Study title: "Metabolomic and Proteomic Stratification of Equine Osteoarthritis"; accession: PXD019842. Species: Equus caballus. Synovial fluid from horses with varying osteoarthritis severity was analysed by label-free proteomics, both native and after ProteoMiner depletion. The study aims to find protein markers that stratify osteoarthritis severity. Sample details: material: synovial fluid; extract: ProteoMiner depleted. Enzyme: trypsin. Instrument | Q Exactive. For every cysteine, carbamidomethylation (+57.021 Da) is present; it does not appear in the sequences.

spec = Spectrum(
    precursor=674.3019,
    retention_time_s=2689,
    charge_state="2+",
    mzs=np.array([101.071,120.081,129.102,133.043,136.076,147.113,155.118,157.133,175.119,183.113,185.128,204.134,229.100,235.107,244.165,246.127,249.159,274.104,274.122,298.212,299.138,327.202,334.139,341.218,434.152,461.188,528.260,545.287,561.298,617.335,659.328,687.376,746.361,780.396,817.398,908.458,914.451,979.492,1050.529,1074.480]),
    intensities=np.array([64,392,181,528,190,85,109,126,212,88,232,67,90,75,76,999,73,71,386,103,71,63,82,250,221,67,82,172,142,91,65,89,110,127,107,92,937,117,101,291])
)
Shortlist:
1. CLCPASNPLCR 99%
Error: -0.1 ppm
Intensity explained: 55%
Bonds covered: 7 of 10
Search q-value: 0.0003
Order not shown by the fragments: C1-L2, P8-C10
Fragment assignments:
m/z 133.043: a1
m/z 175.119: y1
m/z 246.127: a2
m/z 274.122: b2
m/z 434.152: b3
m/z 528.260: y4-NH3
m/z 545.287: y4
m/z 659.328: y5
m/z 746.361: y6
m/z 817.398: y7
m/z 914.451: y8
m/z 1074.480: y9